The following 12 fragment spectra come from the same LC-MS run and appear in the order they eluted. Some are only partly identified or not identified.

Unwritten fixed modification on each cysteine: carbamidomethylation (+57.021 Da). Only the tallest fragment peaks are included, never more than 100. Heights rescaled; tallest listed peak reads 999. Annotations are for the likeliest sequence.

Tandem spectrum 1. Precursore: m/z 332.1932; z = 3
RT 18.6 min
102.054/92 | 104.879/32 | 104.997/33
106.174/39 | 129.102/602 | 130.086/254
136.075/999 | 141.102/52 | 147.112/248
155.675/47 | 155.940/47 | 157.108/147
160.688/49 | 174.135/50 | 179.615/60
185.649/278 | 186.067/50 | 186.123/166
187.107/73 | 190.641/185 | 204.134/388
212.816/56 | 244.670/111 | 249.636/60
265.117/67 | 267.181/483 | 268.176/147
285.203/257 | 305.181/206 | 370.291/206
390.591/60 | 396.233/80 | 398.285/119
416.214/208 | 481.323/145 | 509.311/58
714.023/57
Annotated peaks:
| m/z | ion |
|---|---|
| 102.054 | imm. E |
| 129.102 | y1-H2O |
| 130.086 | y1-NH3 |
| 136.075 | imm. Y |
| 147.112 | y1 |
| 186.123 | y2-H2O |
| 187.107 | y2-NH3 |
| 190.641 | b3-H2O 2+ |
| 204.134 | y2 |
| 268.176 | b2-NH3 |
| 285.203 | b2 |
| 305.181 | y3 |
| 370.291 | a3 |
| 398.285 | b3 |
| 416.214 | y4-H2O |
Match: RKLYETGK (probable)
Error: -3.0 ppm
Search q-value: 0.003
Source protein: Coproporphyrinogen-III oxidase (Fjoh_2542, A5FGU6)
Order not shown by the fragments: R1-K2, Y4-E5

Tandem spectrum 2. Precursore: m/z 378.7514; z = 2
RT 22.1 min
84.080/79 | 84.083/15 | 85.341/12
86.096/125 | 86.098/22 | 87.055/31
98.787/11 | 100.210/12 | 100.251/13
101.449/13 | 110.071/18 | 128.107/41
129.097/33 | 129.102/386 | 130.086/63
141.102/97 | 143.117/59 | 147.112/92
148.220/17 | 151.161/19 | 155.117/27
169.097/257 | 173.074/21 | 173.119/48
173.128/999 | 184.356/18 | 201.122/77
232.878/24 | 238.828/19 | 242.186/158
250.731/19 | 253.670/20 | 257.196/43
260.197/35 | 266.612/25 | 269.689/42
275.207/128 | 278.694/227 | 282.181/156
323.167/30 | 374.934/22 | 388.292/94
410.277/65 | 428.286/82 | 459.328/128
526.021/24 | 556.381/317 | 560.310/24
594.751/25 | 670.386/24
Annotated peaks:
| m/z | ion |
|---|---|
| 84.080 | imm. K-NH3 |
| 86.096 | imm. L/I |
| 129.102 | y1-H2O |
| 130.086 | y1-NH3 |
| 141.102 | internal PA-CO |
| 147.112 | y1 |
| 169.097 | internal PA |
| 173.128 | a2 |
| 201.122 | b2 |
| 242.186 | internal LK |
| 257.196 | y2-H2O |
| 275.207 | y2 |
| 278.694 | y5 2+ |
| 282.181 | internal IPA |
| 388.292 | y3 |
| 410.277 | internal PALK |
| 459.328 | y4 |
| 556.381 | y5 |
Match: SIPALKK (probable)
Error: -3.0 ppm
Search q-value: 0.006
Source protein: Cell shape-determining protein MreB (mreB, A5FJX8)
Order not shown by the fragments: S1-I2

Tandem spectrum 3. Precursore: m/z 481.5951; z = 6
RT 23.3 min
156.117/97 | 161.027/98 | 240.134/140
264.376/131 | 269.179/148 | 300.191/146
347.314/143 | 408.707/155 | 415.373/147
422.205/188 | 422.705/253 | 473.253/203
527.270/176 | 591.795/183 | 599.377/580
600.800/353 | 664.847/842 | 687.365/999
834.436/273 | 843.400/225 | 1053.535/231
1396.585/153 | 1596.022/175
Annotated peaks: -
Match: no confident match

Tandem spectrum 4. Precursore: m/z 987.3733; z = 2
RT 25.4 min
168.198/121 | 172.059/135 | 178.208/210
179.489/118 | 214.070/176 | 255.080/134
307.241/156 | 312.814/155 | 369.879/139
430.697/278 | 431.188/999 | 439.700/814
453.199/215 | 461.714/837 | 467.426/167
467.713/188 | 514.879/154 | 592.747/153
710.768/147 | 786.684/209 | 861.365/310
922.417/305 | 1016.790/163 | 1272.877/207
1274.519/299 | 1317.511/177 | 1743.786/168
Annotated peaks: -
Match: unknown

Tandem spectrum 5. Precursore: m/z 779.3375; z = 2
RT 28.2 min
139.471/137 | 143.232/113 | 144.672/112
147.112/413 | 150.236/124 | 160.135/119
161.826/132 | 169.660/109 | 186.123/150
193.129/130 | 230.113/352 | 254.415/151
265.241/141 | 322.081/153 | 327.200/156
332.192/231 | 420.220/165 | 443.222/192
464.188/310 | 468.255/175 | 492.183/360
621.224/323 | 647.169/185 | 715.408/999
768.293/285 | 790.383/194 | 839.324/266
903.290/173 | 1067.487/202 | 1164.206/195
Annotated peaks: -
Match: unidentified

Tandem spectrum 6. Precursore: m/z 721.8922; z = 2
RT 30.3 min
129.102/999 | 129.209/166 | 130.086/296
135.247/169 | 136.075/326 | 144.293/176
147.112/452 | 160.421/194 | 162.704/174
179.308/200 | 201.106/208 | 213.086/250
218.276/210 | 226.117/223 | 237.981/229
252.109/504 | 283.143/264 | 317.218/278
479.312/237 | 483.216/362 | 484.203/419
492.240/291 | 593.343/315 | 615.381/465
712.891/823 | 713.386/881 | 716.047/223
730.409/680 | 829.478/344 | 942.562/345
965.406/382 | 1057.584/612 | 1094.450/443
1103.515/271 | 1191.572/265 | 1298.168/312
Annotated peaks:
| m/z | ion |
|---|---|
| 129.102 | y1-H2O |
| 130.086 | y1-NH3 |
| 147.112 | y1 |
| 317.218 | y3 |
| 483.216 | b4-H2O |
| 484.203 | b4-NH3 |
| 593.343 | y11 2+ |
| 615.381 | y6 |
| 712.891 | prec-H2O 2+ |
| 713.386 | b6 |
| 730.409 | y7 |
| 829.478 | y8 |
| 942.562 | y9 |
| 1057.584 | y10 |
Match: QEKDIVDGIQAVK (secure)
Error: -5.4 ppm
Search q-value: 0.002
Source protein: Chaperone protein ClpB (clpB, A5FED1)
Order not shown by the fragments: Q1-E2, G8-Q10, A11-V12

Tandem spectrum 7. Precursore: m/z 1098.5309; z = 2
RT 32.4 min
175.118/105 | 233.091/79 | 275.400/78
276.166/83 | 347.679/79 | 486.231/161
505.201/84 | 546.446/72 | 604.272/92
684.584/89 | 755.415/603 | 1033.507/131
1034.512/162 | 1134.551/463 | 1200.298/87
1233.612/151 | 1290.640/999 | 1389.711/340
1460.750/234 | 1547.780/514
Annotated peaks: -
Match: not identified

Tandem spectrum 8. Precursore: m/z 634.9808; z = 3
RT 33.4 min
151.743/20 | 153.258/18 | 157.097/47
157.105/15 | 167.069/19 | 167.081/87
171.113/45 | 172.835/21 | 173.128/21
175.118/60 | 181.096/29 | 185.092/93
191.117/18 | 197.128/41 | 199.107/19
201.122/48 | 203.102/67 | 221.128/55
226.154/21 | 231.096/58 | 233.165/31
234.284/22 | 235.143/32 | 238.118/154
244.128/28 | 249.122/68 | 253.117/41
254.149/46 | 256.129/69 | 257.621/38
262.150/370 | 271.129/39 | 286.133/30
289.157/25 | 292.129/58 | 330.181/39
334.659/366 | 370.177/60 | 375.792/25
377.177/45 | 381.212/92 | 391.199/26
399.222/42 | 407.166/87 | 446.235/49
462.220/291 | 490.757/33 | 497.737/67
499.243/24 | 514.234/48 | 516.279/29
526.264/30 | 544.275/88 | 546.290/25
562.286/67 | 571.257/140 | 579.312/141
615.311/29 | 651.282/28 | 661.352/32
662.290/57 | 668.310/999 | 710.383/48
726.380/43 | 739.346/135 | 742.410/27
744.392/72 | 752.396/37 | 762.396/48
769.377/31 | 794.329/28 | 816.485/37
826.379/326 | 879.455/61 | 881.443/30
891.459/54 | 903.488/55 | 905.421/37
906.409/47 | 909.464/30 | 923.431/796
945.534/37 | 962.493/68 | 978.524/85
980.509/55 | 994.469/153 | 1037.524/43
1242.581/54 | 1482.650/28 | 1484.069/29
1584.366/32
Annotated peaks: -
Match: unknown

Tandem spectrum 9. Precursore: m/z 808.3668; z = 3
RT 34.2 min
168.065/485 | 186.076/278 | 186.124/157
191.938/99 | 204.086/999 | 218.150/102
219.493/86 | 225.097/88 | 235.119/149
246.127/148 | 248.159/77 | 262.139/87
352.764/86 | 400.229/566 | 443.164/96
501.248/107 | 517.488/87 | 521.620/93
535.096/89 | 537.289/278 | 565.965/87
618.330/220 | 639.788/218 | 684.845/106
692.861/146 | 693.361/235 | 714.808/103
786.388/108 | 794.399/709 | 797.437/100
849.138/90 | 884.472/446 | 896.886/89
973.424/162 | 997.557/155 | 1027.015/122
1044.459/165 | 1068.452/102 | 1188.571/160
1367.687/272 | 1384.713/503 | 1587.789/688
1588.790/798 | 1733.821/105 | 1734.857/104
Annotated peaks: -
Match: no confident match

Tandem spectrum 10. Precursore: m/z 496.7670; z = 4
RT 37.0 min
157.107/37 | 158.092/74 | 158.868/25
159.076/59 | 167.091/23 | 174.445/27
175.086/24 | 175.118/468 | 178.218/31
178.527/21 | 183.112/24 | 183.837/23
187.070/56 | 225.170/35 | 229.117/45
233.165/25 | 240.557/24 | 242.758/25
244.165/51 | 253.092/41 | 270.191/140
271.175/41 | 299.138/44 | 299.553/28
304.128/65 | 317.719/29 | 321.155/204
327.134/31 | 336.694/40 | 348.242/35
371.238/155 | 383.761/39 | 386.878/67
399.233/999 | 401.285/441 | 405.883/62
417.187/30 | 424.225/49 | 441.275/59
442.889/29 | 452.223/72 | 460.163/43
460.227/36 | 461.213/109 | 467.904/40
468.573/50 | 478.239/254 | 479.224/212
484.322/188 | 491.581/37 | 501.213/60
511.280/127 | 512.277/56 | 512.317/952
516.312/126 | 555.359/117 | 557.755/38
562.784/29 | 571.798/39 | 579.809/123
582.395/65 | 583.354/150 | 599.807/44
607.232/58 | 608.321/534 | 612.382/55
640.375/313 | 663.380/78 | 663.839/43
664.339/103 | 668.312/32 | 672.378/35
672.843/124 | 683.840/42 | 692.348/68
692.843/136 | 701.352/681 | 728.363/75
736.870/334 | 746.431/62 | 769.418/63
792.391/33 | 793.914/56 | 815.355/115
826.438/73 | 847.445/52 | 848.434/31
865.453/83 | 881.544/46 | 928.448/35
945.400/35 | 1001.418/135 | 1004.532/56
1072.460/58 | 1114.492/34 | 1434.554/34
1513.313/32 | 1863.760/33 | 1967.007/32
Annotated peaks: -
Match: none found

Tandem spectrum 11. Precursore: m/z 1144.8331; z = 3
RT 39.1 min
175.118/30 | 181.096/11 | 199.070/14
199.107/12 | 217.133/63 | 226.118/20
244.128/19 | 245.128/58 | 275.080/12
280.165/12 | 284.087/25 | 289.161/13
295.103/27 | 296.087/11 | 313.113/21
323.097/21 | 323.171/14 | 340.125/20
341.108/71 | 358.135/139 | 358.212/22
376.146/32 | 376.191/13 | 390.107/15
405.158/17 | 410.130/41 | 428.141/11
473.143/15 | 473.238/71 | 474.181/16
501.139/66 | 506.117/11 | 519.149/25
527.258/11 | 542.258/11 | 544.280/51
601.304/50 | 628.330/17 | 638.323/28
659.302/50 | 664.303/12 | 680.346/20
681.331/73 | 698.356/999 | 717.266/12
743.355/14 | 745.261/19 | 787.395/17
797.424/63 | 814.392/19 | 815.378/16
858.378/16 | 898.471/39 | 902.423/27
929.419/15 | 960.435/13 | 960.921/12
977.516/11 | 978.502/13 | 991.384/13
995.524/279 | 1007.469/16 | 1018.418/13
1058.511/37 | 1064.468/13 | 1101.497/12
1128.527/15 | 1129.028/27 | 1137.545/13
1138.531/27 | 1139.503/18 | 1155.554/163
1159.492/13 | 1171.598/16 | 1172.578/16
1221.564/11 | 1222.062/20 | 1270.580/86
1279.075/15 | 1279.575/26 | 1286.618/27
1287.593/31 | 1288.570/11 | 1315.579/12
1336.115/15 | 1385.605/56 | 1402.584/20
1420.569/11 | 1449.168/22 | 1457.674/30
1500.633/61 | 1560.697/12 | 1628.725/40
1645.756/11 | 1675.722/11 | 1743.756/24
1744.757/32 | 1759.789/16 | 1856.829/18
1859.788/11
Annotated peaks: -
Match: unassigned

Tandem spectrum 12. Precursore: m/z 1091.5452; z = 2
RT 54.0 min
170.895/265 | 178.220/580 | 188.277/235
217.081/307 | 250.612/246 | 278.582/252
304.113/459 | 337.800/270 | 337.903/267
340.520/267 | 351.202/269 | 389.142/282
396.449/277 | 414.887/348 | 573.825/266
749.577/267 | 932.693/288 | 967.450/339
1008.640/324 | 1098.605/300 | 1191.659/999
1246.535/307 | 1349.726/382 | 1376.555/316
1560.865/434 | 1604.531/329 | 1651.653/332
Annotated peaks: -
Match: not identified

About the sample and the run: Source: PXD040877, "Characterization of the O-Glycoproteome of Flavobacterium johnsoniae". Sample source (organism): Flavobacterium johnsoniae UW101. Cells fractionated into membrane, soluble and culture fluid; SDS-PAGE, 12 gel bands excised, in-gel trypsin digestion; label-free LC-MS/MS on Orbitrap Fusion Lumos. Enzymatic digestion was performed using trypsin. Acquired on Orbitrap Fusion Lumos.